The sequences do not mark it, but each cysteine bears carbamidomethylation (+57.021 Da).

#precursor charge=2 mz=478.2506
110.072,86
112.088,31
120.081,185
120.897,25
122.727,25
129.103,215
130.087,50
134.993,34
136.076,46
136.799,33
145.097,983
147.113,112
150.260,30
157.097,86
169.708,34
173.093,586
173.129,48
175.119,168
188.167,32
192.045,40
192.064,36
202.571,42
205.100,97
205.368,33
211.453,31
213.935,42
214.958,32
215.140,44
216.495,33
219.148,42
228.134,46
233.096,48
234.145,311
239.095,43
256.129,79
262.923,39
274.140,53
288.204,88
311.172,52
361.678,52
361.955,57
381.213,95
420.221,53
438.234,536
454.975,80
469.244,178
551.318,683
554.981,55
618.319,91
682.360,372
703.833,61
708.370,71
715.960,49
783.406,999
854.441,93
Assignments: 147.113 (y1), 234.145 (y2), 381.213 (y3), 438.234 (y4), 551.318 (y5), 682.360 (y6), 783.406 (y7), 854.441 (y8), 173.093 (b2), 274.140 (b3), 129.103 (y1-H2O), 130.087 (y1-NH3), 420.221 (y4-H2O), 256.129 (b3-H2O), 145.097 (a2), 469.244 (prec-H2O 2+), 205.100 (int. TM-CO), 233.096 (int. TM), 120.081 (imm F)
Sequence: TATMIGFSK
How sure: very high, 99%
Molecular formula: C42H70N10O13S | Precursor mass error: +2.3 ppm | Source protein: TBC1 domain family member 15 (TBC1D15, Q8TC07) | Position in protein: 244-252 | Order taken from the database: none

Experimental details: Species of origin: Homo sapiens. MS2 fragmentation method: HCD.